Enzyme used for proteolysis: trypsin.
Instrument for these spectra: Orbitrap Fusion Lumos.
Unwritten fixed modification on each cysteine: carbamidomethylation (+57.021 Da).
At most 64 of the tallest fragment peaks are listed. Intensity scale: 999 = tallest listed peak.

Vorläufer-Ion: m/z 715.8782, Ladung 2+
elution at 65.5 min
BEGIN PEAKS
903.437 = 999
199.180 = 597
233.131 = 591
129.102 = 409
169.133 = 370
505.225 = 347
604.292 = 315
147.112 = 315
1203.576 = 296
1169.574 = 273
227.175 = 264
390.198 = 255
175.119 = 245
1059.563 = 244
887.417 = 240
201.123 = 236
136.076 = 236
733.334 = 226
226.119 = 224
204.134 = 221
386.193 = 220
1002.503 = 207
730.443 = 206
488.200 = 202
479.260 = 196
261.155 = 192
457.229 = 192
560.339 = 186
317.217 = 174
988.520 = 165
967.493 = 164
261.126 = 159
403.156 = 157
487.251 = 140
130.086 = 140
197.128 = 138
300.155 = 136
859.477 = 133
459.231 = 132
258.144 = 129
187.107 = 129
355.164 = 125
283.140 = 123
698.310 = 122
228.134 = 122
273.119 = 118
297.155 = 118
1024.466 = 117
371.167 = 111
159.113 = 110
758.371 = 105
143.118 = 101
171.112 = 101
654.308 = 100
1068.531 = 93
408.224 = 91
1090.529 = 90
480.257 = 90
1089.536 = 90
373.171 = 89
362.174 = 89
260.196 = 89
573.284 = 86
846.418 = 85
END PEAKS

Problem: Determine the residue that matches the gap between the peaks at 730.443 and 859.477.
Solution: The match is glutamate (E): gap 129.034, residue mass 129.043.

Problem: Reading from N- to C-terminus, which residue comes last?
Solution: K = lysine.

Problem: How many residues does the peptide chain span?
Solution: It has 15 residues.

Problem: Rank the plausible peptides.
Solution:
#1 VSGQAEEGIGSVLGK [0.99]

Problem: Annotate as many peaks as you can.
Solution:
m/z 147.112: y1
m/z 204.134: y2
m/z 317.217: y3
m/z 560.339: y6
m/z 730.443: y8
m/z 859.477: y9
m/z 988.520: y10
m/z 1059.563: y11
m/z 187.107: b2
m/z 129.102: y1-H2O
m/z 130.086: y1-NH3
m/z 226.119: b3-H2O
m/z 355.164: b4-NH3
m/z 159.113: a2
Apparently also in the isolation window: ILNSVGIEVDNEK [z=2] - b2 227.175, y3 390.198, y4 505.225, y5 604.292, y6 733.334, y7 846.418, y8 903.437, y9 1002.503, y10 1089.536, y11 1203.576